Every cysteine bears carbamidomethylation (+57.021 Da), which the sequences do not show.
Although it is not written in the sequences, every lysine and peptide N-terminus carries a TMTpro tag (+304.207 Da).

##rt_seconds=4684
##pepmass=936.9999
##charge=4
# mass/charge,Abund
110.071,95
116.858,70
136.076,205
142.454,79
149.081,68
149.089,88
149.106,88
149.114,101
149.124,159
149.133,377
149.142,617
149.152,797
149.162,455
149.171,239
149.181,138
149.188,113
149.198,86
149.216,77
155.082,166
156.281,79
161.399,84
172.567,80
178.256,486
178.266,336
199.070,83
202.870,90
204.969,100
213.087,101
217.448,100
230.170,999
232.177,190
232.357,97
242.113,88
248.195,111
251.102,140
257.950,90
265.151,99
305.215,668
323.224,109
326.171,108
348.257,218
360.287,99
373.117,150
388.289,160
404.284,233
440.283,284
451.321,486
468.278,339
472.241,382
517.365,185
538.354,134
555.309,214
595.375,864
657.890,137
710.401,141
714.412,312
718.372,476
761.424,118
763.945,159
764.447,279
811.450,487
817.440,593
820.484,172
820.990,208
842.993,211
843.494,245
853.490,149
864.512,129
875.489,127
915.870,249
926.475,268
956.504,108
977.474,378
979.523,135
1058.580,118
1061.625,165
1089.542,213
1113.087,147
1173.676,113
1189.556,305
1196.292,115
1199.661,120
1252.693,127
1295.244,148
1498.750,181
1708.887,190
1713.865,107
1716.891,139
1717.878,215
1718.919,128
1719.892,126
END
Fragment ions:
y1 451.321
y2 538.354
y3 595.375
y4 710.401
y5 811.450
y6 926.475
y7 1089.542
y8++ 761.424
y11++ 956.504
b1 468.278
b2 555.309
b3 718.372
b4 817.440
b5 977.474
b7 1189.556
a1 440.283
int PDL 326.171
int CPD 373.117
imm Y 136.076
intact tag 305.215
Sequences that fit:
1. YSYVCPDLVKEFNKYDTDGSK 90%
PTMs: only the fixed ones | Theoretical neutral mass: 3743.9863 Da | Explained intensity: 33% | Protein match: Actin-related protein 3 (Actr3, Q99JY9) | Taxon: Mus musculus | Neutral mass: 3743.970 Da | Stretches of unproven order: P6-D7, L8-K10, E11-N13

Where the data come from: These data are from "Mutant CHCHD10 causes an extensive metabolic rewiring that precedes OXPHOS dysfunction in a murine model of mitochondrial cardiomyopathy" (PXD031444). The sample comes from Mus musculus. Sample details: material: heart. The digestion used trypsin. Note that the data were acquired on Orbitrap Fusion Lumos with HCD fragmentation.